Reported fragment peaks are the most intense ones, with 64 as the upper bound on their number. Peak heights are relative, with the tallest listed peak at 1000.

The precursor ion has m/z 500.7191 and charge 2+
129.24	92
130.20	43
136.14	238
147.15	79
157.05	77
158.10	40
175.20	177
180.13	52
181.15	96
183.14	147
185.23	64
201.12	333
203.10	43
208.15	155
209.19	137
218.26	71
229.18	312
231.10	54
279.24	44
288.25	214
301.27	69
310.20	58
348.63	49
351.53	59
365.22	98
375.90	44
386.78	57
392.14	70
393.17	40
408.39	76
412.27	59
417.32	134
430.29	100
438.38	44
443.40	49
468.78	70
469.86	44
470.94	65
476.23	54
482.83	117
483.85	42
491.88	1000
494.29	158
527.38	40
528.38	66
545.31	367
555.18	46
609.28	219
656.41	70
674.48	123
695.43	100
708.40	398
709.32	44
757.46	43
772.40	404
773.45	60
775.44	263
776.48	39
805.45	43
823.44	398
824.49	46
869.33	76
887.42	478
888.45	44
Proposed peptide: IDYDEM[Oxidation]AK [0.99]
Mods: oxidation on M6
Mass error: +1.7 ppm
Explained intensity: 46%
Backbone bonds with an ion: 7 of 7
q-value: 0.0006
Observed mass: 999.424 Da
Explained peaks: 147.15 is y1, 218.26 is y2, 365.22 is y3, 494.29 is y4, 609.28 is y5, 772.40 is y6, 386.78 is y6^2+, 887.42 is y7, 229.18 is b2, 392.14 is b3, 129.24 is y1-18, 476.23 is y4-18, 869.33 is y7-18, 201.12 is a2, 491.88 is p-18^2+, 136.14 is Y immonium, 773.45 is y6 13C, 888.45 is y7 13C

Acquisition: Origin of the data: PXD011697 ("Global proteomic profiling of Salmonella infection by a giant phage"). The sample originates from Salmonella phage SPN3US. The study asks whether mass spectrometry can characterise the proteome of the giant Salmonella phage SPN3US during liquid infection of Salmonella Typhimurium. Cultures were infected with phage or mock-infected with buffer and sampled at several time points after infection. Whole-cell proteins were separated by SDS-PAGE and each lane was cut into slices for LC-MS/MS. Sample conditions: material: cells; medium: M9CA medium with glucose. Digested with trypsin. The spectra were recorded on Orbitrap Fusion Lumos. Fragments were measured at unit resolution, so match them within 0.5 m/z.